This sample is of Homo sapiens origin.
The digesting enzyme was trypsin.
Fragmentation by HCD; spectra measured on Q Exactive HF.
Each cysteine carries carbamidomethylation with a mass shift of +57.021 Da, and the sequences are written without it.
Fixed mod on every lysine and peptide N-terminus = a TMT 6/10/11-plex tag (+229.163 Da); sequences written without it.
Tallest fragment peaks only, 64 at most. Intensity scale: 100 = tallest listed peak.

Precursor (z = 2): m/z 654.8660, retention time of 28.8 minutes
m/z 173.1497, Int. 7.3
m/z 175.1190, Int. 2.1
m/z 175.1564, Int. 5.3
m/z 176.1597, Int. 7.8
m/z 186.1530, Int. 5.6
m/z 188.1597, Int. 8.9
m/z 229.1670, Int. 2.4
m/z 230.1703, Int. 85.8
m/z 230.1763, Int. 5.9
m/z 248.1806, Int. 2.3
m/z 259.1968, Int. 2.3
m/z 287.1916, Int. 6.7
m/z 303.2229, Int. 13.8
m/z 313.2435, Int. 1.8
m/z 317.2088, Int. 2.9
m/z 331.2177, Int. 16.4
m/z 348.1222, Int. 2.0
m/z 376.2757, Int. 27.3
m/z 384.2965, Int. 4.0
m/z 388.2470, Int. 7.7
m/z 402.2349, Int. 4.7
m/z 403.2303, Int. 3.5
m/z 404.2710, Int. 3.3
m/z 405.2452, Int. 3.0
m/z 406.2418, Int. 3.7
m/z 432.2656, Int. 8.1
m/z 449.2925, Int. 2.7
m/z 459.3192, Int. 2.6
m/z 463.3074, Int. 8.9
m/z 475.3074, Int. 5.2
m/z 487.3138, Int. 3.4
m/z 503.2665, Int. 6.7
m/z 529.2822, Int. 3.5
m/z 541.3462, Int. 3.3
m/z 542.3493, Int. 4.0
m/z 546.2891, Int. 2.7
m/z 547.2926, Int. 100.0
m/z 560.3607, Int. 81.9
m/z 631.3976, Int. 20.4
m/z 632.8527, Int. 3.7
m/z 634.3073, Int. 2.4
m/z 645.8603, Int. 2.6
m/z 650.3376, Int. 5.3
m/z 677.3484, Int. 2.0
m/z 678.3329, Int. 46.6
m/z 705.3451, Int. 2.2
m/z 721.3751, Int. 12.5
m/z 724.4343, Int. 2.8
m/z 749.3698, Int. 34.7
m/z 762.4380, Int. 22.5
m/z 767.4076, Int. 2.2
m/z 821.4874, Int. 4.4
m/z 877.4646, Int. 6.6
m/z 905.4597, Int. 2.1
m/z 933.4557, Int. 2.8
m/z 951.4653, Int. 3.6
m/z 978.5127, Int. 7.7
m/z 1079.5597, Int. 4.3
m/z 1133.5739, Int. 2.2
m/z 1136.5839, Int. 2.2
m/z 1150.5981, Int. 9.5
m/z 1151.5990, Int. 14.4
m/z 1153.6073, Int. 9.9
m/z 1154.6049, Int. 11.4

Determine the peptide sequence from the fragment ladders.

The precursor's neutral mass is 1307.717 Da, given m/z 654.8660 and charge 2+.

y series, read from the C-terminus, starting from water plus a proton (19.018):
y1 376.2757: +357.2579 = K(+229.16)
y2 463.3074: +87.0317 = S
y3 560.3607: +97.0533 = P
y4 631.3976: +71.0369 = A
y5 762.4380: +131.0404 = M
y6 877.4646: +115.0266 = D
y7 978.5127: +101.0481 = T
Delta mass, final y ion to intact peptide (MH+): 330.21 = T with the terminal +229.16

Take a proton (1.007) as the start and read the b series from the N-terminus:
b1 331.2177: +330.2104 = T with the terminal +229.16
b2 432.2656: +101.0479 = T
b3 547.2926: +115.0270 = D
b4 678.3329: +131.0403 = M
b5 749.3698: +71.0369 = A
b7 933.4557: +184.0859 = a gap that fits P + S (order open)
Taking water and the last b ion from MH+ leaves 357.26 = K(+229.16)

matched_peptide = TTDMAPSK; calculated_mass = 1307.716 Da.

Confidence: 99%
Marked peaks: {"b3": 547.2926, "tag ion": 230.1703, "y3": 560.3607, "b4": 678.3329, "b5": 749.3698, "y1": 376.2757, "y5": 762.4380, "y4": 631.3976, "b1": 331.2177, "a1": 303.2229, "a5": 721.3751, "y2": 463.3074, "b2": 432.2656, "y7": 978.5127, "y6": 877.4646, "a4": 650.3376, "y3-H2O": 542.3493, "b3-H2O": 529.2822, "a2": 404.2710, "b7": 933.4557, "precursor-H2O++": 645.8603, "a7": 905.4597, "TDM internal": 348.1222}